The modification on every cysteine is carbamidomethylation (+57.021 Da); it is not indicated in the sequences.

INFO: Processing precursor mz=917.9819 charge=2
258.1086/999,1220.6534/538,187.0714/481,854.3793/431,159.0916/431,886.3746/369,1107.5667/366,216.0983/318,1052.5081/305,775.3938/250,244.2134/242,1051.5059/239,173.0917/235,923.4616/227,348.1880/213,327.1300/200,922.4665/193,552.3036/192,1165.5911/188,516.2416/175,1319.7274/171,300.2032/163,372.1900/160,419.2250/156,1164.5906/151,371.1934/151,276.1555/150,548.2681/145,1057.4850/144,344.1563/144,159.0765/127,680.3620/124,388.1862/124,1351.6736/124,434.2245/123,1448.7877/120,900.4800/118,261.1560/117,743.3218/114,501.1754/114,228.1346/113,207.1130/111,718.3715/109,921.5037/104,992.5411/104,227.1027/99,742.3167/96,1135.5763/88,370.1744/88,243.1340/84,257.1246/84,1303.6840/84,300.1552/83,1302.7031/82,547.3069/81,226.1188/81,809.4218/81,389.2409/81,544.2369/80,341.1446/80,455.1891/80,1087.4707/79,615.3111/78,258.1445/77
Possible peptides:
  ATSQQVIDALQQYIEK: secure
Modifications: none
Formula: C80H131N21O28
Theoretical neutral mass: 1833.9472 Da
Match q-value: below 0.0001
Measured neutral mass: 1833.949 Da
Residues whose order the peaks leave open: A1-T2, S3-Q4, L10-Q11, E15-K16
Annotation:
258.1086/999 (?),1220.6534/538 (y10),187.0714/481 (?),854.3793/431 (?),159.0916/431 (?),886.3746/369 (?),1107.5667/366 (y9),216.0983/318 (?),1052.5081/305 (?),775.3938/250 (?),244.2134/242 (?),1051.5059/239 (?),173.0917/235 (b2),923.4616/227 (?),348.1880/213 (?),327.1300/200 (?),922.4665/193 (?),552.3036/192 (y4),1165.5911/188 (?),516.2416/175 (b5),1319.7274/171 (y11),300.2032/163 (?),372.1900/160 (?),419.2250/156 (?),1164.5906/151 (?),371.1934/151 (?),276.1555/150 (y2),548.2681/145 (?),1057.4850/144 (?),344.1563/144 (internal-SQQ),159.0765/127 (?),680.3620/124 (y5),388.1862/124 (b4),1351.6736/124 (?),434.2245/123 (?),1448.7877/120 (?),900.4800/118 (?),261.1560/117 (?),743.3218/114 (?),501.1754/114 (?),228.1346/113 (?),207.1130/111 (?),718.3715/109 (?),921.5037/104 (y7),992.5411/104 (y8),227.1027/99 (?),742.3167/96 (?),1135.5763/88 (?),370.1744/88 (b4-18),243.1340/84 (?),257.1246/84 (?),1303.6840/84 (?),300.1552/83 (internal-IDA),1302.7031/82 (y11-17),547.3069/81 (?),226.1188/81 (?),809.4218/81 (?),389.2409/81 (y3),544.2369/80 (?),341.1446/80 (?),455.1891/80 (?),1087.4707/79 (?),615.3111/78 (b6),258.1445/77 (y2-18)
Apparently also in the isolation window: DAAISAGAPENCIQWIEFGGIEASNK/3 at m/z 916.77, with b2 187.0714, b3 258.1086, y2 261.1560, y3 348.1880, b4 371.1934, y4 419.2250, y5 548.2681, y7 718.3715, y8 775.3938, y9 922.4665, y10 1051.5059, y11 1164.5906

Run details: This one is from Entamoeba histolytica HM-1:IMSS. Experimental condition: strain: HM-1:IMSS; material: trophozoites; genotype: HA-EhRacM overexpression; treatment: DSP crosslinking; medium: BIS medium; extract: anti-HA co-immunoprecipitation eluate. Cleaved with trypsin. MS used: Orbitrap Fusion Lumos.